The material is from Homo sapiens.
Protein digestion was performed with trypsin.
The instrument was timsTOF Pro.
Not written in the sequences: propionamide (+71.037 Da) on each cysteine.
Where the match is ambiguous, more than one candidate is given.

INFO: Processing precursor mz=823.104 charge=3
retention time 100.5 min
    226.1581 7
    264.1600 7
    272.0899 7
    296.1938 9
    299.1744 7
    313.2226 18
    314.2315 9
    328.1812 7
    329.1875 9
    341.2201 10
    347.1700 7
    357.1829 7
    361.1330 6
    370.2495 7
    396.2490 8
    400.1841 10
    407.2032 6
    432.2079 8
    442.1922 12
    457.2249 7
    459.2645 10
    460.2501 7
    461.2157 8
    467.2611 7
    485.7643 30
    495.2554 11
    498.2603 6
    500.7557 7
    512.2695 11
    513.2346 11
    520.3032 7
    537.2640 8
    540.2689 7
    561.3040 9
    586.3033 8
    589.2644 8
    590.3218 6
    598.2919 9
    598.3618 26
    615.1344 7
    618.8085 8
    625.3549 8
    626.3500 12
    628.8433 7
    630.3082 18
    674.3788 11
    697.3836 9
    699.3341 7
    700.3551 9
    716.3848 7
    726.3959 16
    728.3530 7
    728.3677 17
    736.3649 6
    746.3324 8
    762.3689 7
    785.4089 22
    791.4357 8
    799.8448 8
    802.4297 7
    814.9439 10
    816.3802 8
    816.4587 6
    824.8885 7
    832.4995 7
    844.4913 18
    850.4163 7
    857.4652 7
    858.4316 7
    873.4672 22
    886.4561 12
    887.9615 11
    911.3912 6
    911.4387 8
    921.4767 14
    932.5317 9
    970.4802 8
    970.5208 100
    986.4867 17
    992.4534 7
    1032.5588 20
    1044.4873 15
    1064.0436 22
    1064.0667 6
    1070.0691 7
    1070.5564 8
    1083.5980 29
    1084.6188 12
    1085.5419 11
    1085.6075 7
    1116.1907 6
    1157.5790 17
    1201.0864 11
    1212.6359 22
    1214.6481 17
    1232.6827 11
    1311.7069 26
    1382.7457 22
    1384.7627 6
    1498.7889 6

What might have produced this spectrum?
* GGLLGDLASSDVAVELPFTLMHPK (prob. 99%)

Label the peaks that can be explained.
970.5208: y8, 485.7643: y8++, 1083.5980: y9, 1311.7069: y11, 873.4672: y7, 1064.0436: y20++, 1382.7457: y12, 1212.6359: y10, 313.2226: a4, 986.4867: b11, 726.3959: y6, 921.4767: y17++, 626.3500: b7, 512.2695: y4, 495.2554: b6-H2O, 1085.5419: b12, 341.2201: b4, 697.3836: b8, 625.3549: y5, 361.1330: int(ASSD)

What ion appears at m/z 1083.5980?
At m/z 1083.5980: y9, corresponding to the last 9 residues (LPFTLMHPK), charge 1+.

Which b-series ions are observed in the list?
b4, b7, b8, b11 and b12.

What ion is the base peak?
m/z 970.5208 is labelled y8, which refers to the last 8 residues (PFTLMHPK), charge 1+.

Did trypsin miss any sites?
Zero missed sites.